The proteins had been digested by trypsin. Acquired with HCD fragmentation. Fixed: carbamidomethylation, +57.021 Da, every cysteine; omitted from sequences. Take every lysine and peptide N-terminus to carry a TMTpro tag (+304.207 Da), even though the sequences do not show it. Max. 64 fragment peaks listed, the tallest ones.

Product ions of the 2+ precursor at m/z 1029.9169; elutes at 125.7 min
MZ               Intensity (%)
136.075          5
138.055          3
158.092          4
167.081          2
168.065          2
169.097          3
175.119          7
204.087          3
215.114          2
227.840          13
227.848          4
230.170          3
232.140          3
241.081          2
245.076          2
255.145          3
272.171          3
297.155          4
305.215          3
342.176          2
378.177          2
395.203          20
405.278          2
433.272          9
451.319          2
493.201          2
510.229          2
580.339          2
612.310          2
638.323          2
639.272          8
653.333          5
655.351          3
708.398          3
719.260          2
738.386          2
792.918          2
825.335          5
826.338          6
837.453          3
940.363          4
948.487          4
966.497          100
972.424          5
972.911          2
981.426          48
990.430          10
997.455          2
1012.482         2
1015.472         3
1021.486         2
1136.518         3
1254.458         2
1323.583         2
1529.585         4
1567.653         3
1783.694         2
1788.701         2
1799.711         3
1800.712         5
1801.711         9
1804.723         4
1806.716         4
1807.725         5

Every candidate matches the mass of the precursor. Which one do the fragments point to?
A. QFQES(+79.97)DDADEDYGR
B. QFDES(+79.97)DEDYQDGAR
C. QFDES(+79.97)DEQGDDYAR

A, peptide QFQES(+79.97)DDADEDYGR.

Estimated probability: 99%
Identified fragments:
175.119  y1
232.140  y2
395.203  y3
510.229  y4
639.272  y5
825.335  y7
940.363  y8
433.272  b1
580.339  b2
708.398  b3
158.092  y1-NH3
215.114  y2-NH3
378.177  y3-NH3
493.201  y4-NH3
1021.486  b6-H3PO4
1136.518  b7-H3PO4
405.278  a1
136.075  imm Y
305.215  cleaved tag